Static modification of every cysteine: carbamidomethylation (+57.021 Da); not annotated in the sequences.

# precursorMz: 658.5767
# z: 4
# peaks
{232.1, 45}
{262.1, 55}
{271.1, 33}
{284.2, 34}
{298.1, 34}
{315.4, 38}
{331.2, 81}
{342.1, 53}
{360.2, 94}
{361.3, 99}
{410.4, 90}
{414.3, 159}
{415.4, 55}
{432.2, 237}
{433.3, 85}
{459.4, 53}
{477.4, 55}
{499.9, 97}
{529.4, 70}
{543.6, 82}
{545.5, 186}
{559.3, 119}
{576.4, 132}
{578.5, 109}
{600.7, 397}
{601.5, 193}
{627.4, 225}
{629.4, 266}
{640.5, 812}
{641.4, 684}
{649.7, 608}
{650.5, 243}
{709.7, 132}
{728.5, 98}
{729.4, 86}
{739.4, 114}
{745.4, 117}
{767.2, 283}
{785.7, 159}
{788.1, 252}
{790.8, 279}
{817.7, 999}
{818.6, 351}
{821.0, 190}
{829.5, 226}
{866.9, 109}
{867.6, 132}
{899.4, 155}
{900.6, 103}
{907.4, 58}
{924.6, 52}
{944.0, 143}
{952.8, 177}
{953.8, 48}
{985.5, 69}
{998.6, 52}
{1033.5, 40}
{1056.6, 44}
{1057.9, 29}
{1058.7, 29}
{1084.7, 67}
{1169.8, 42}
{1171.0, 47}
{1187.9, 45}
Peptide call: GNVKETVGNVTDNKNLENEGKEDK
Estimated confidence: firm
Modified residues: none | Elemental formula: C107H179N33O44 | Theoretical neutral mass: 2630.2784 Da | Cleavages seen: 13 of 23 | Species: Staphylococcus aureus
Fragment annotation: 262.1 -> y2+; 271.1 -> b3+; 315.4 -> b6++; 410.4 -> y7++; 499.9 -> b10++; 545.5 -> y14+++; 559.3 -> y5-NH3+; 576.4 -> y5+; 578.5 -> y15+++; 629.4 -> b6+; 709.7 -> y12++; 728.5 -> b7+; 745.4 -> y20+++; 767.2 -> y13++; 788.1 -> y21+++; 817.7 -> y14++; 821.0 -> y22+++; 829.5 -> b23+++; 866.9 -> y15++; 899.4 -> b9+; 952.8 -> y17++; 998.6 -> b10+

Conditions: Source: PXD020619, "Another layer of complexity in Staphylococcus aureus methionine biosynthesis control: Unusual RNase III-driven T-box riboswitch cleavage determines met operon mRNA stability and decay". Source species: Staphylococcus aureus subsp. aureus str. Newman. Recorded for this sample: strain: Newman; material: cells; medium: chemically defined medium without methionine; treatment: methionine addition after methionine deprivation; dose: 10 mM methionine. Proteins were proteolysed with trypsin. Expect fragment mass errors of up to 0.5 m/z.